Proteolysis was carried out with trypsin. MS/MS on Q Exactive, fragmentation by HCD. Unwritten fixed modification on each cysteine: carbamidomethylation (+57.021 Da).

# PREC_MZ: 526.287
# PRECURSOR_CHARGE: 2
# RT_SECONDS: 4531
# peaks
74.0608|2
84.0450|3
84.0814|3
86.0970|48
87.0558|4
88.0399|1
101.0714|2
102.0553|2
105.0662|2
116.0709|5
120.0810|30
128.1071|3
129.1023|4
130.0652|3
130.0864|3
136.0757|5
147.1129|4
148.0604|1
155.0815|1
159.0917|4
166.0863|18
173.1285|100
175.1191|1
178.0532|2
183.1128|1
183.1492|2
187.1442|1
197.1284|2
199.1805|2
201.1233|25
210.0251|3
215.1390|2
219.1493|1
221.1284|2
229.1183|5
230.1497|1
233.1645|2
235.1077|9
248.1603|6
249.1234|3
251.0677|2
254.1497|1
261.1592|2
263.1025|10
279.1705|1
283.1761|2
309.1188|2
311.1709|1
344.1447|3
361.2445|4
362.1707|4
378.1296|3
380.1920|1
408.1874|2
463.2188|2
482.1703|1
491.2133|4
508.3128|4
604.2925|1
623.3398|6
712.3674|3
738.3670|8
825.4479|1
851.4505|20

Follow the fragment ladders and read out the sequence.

Precursor at m/z 526.287 and 2+, hence neutral mass 1050.559 Da.

y series, C-terminal residue first, counted from water plus a proton (19.018):
y1 147.1129: +128.0951 = K
y2 248.1603: +101.0474 = T
y3 361.2445: +113.0842 = L/I
y4 508.3128: +147.0683 = F
y5 623.3398: +115.0270 = D
y6 738.3670: +115.0272 = D
y7 851.4505: +113.0835 = L/I
Intact peptide (MH+) less the final y ion: 200.12 = maybe L/I + S, or T + V; order not shown

Combined: <200.12>LDDFLTK. These steps give only the mass of each gap. L = Leu or Ile.

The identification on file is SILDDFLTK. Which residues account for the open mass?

The gap of 200.12 is SI, calculated 200.116.
Whole peptide: calculated 1050.560 Da, measured 1050.559.

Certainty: almost certain
Interpreted peaks: 74.0608 [immonium T] | 84.0814 [immonium K-NH3] | 86.0970 [immonium L/I] | 88.0399 [immonium D] | 120.0810 [immonium F] | 129.1023 [y1-H2O] | 130.0864 [y1-NH3] | 147.1129 [y1] | 173.1285 [a2] | 183.1128 [b2-H2O] | 187.1442 [internal LT-CO] | 197.1284 [internal LT-H2O] | 201.1233 [b2] | 215.1390 [internal LT] | 229.1183 [internal LD] | 230.1497 [y2-H2O] | 233.1645 [internal FL-CO] | 235.1077 [internal DF-CO] | 248.1603 [y2] | 261.1592 [internal FL] | 263.1025 [internal DF] | 344.1447 [internal LDD] | 361.2445 [y3] | 378.1296 [internal DDF] | 491.2133 [internal LDDF] | 508.3128 [y4] | 623.3398 [y5] | 738.3670 [y6] | 851.4505 [y7]